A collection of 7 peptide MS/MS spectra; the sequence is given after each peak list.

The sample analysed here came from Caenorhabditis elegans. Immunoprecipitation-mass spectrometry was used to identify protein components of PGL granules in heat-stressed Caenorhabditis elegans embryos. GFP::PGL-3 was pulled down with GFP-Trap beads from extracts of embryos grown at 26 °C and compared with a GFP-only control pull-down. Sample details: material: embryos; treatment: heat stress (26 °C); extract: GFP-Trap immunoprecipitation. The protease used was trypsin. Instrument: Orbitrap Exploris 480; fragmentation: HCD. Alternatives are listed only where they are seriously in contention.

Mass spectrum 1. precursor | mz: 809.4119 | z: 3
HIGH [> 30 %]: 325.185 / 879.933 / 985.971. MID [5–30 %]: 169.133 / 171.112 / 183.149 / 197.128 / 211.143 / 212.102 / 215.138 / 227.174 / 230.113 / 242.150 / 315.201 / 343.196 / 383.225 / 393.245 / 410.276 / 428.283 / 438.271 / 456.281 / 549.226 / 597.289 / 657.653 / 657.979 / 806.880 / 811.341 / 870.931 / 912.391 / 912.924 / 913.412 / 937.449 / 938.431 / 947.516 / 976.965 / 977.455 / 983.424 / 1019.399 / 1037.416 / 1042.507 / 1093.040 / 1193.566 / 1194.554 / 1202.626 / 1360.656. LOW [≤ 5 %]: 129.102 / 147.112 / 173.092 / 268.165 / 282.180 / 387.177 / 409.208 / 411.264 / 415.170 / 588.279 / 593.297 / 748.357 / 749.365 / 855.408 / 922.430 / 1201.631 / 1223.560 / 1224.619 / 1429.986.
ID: LGATLPDPSTLHTEEAREVFDK
Reliability: 90%
Modifications: none
Formula: C106H168N28O37
Theoretical neutral mass: 2425.2125 Da
Share of listed intensity explained: 62%
Protein's organism: Caenorhabditis elegans
Neutral mass: 2425.214 Da
Fragment ions: 129.102 y1-H2O, 147.112 y1, 171.112 b2, 173.092 internal AT, 183.149 internal LP-CO, 197.128 internal TL-H2O, 211.143 internal LP, 212.102 internal GAT-H2O, 215.138 internal TL, 230.113 internal GAT, 242.150 b3, 315.201 a4, 325.185 b4-H2O, 343.196 b4, 383.225 internal ATLP, 409.208 y3, 428.283 a5, 438.271 b5-H2O, 456.281 b5, 870.931 y15-H2O²⁺, 879.933 y15²⁺, 937.449 y16²⁺, 976.965 y17-H2O²⁺, 977.455 y17-NH3²⁺, 985.971 y17²⁺, 1042.507 y18²⁺, 1093.040 y19²⁺, 1360.656 y11

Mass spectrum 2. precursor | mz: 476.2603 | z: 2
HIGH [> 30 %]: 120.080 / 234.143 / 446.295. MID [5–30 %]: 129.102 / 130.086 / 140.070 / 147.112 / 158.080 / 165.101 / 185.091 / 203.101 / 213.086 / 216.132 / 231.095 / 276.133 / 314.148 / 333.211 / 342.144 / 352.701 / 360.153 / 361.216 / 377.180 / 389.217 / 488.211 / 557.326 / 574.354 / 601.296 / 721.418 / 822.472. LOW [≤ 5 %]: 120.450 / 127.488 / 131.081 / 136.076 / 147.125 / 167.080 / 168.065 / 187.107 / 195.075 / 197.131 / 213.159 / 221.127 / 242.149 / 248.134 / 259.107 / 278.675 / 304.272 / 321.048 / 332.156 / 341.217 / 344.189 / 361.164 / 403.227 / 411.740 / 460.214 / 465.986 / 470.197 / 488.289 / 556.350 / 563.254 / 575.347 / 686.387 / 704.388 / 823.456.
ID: ETFQLVSK
Reliability: 99%
Modifications: none
Formula: C43H70N10O14
Theoretical neutral mass: 950.5073 Da
Share of listed intensity explained: 80%
Protein's organism: Caenorhabditis elegans
Neutral mass: 950.506 Da
Fragment ions: 120.080 Imm-F, 129.102 y1-H2O, 130.086 y1-NH3, 147.112 y1, 187.107 internal VS, 203.101 a2, 213.086 b2-H2O, 213.159 internal LV, 216.132 y2-H2O, 231.095 b2, 234.143 y2, 242.149 internal QL, 276.133 internal FQ, 278.675 y5-H2O²⁺, 333.211 y3, 341.217 internal QLV, 352.701 y6-NH3²⁺, 360.153 b3-H2O, 361.216 y6²⁺, 377.180 internal TFQ, 389.217 internal FQL, 403.227 y7-NH3²⁺, 411.740 y7²⁺, 446.295 y4, 488.211 b4-H2O, 556.350 y5-H2O, 557.326 y5-NH3, 574.354 y5, 601.296 b5-H2O, 704.388 y6-NH3, 721.418 y6, 822.472 y7

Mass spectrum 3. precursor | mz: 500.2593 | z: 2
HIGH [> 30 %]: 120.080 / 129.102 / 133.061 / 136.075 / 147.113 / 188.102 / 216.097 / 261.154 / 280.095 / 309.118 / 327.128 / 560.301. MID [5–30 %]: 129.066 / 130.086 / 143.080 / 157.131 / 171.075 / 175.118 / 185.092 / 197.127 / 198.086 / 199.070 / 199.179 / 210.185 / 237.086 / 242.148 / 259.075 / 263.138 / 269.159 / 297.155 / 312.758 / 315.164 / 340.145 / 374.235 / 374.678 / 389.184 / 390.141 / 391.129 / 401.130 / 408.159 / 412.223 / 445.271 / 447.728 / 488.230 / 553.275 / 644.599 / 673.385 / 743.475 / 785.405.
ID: [-17.0265]-QSQIDAINK
Reliability: 99%
Modifications: cyclisation to pyroglutamate on the N-terminus
Formula: C42H70N12O16
Theoretical neutral mass: 998.5033 Da
Share of listed intensity explained: 41%
Protein's organism: Caenorhabditis elegans
Neutral mass: 998.504 Da
Fragment ions: 129.102 y1-H2O, 130.086 y1-NH3, 147.113 y1, 171.075 a2, 199.070 b2, 261.154 y2, 309.118 b3-H2O, 327.128 b3, 374.235 y3, 445.271 y4, 560.301 y5, 673.385 y6

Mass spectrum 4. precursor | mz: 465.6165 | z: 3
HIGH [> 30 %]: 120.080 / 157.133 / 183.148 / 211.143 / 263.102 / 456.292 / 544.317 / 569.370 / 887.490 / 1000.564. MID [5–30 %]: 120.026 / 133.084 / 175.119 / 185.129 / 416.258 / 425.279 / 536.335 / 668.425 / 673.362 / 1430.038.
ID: AIPILTLEQQIR
Reliability: 99%
Modifications: none
Formula: C63H111N17O18
Theoretical neutral mass: 1393.8293 Da
Share of listed intensity explained: 55%
Protein's organism: Caenorhabditis elegans
Neutral mass: 1393.828 Da
Fragment ions: 157.133 a2, 175.119 y1, 183.148 internal IP-CO, 185.129 b2, 211.143 internal IP, 416.258 y3, 544.317 y4, 673.362 y5, 887.490 y7, 1000.564 y8

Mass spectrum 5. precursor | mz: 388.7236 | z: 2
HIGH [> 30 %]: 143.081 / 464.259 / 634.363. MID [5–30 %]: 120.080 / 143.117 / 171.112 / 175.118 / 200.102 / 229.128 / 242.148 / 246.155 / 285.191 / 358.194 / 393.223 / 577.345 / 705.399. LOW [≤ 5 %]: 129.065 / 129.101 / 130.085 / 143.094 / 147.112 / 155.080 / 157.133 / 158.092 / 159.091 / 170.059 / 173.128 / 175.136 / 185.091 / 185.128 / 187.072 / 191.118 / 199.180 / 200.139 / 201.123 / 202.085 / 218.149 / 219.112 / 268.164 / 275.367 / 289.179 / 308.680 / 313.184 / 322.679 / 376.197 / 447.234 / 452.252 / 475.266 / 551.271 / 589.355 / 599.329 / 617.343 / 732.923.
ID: AAGLAFAR
Reliability: 99%
Modifications: none
Formula: C35H57N11O9
Theoretical neutral mass: 775.4341 Da
Share of listed intensity explained: 87%
Protein's organism: Caenorhabditis elegans
Neutral mass: 775.433 Da
Fragment ions: 120.080 Imm-F, 129.065 internal AG, 143.081 b2, 143.117 internal GL-CO, 157.133 internal LA-CO, 158.092 y1-NH3, 171.112 internal GL, 175.118 y1, 185.128 internal LA, 191.118 internal AF-CO, 200.102 b3, 219.112 internal AF, 229.128 y2-NH3, 242.148 internal AGL, 246.155 y2, 285.191 a4, 289.179 y5²⁺, 313.184 b4, 376.197 y3-NH3, 393.223 y3, 447.234 y4-NH3, 464.259 y4, 577.345 y5, 617.343 y6-NH3, 634.363 y6, 705.399 y7

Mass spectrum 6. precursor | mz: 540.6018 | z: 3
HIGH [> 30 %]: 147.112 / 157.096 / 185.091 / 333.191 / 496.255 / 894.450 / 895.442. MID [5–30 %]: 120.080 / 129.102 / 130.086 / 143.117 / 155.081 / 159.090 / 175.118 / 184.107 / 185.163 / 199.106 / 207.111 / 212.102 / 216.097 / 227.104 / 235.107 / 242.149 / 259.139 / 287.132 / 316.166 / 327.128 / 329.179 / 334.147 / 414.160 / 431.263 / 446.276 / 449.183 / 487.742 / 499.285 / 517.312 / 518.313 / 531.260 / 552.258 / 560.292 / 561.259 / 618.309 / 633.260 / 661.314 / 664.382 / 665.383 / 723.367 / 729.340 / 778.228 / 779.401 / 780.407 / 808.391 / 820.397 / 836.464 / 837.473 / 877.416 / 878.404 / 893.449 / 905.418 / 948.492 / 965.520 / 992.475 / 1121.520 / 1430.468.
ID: ASGALVPESFDDLGNK
Reliability: 90%
Modifications: none
Formula: C70H110N18O26
Theoretical neutral mass: 1618.7839 Da
Share of listed intensity explained: 22%
Protein's organism: Caenorhabditis elegans
Neutral mass: 1618.784 Da
Fragment ions: 120.080 Imm-F, 129.102 y1-H2O, 130.086 y1-NH3, 147.112 y1, 216.097 b3, 259.139 a4, 287.132 b4, 431.263 y4, 499.285 b6, 552.258 y10-H2O²⁺, 561.259 y10²⁺, 661.314 y6, 808.391 y7, 877.416 y8-H2O, 878.404 y8-NH3, 1121.520 y10

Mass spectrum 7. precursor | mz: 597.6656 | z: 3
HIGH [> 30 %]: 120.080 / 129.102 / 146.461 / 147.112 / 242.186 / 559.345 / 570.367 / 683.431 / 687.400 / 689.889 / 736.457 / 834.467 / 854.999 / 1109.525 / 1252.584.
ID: KLAGLSLNC[+57.0215]FQDILAK
Reliability: 90%
Modifications: carbamidomethylation on C9
Formula: C80H135N21O23S
Theoretical neutral mass: 1789.9760 Da
Share of listed intensity explained: 67%
Protein's organism: Caenorhabditis elegans
Neutral mass: 1789.975 Da
Fragment ions: 120.080 Imm-F, 129.102 y1-H2O, 147.112 y1, 242.186 b2, 559.345 y5, 570.367 b6, 683.431 b7, 687.400 y6, 834.467 y7